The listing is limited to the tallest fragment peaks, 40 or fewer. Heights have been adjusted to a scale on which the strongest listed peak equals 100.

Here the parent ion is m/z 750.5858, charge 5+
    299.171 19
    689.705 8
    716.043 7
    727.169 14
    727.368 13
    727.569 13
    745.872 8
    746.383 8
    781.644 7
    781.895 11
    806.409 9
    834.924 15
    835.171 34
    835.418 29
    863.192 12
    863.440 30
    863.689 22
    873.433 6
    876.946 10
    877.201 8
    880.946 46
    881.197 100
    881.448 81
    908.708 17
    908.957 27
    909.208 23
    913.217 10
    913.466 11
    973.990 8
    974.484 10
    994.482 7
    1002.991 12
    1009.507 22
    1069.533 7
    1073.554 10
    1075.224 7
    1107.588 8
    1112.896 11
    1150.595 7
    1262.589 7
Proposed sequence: VQAINVSSRFEEEIKAEQEERKKQAEEMKQR via the M+1 peak (0.50); or VQAIN(+0.98)VSSRFEEEIKAEQEERKKQAEEMKQR (0.10)
Measured neutral mass: 3747.893 Da (M+1 peak)
Fragment annotation under the best match: 299.171 is b3; 716.043 is y17³⁺; 873.433 is y7-H2O; 973.990 is y15²⁺; 974.484 is y15²⁺+i; 1009.507 is y16²⁺; 1073.554 is y17²⁺; 1112.896 is y27³⁺; 1150.595 is y28³⁺

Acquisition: The biological material was derived from Homo sapiens. The sample: clinical group: rheumatoid arthritis; material: CD14+ monocytes; method: LC-MS/MS Q Exactive. Digestion enzyme: trypsin. Fragment ions were generated by HCD.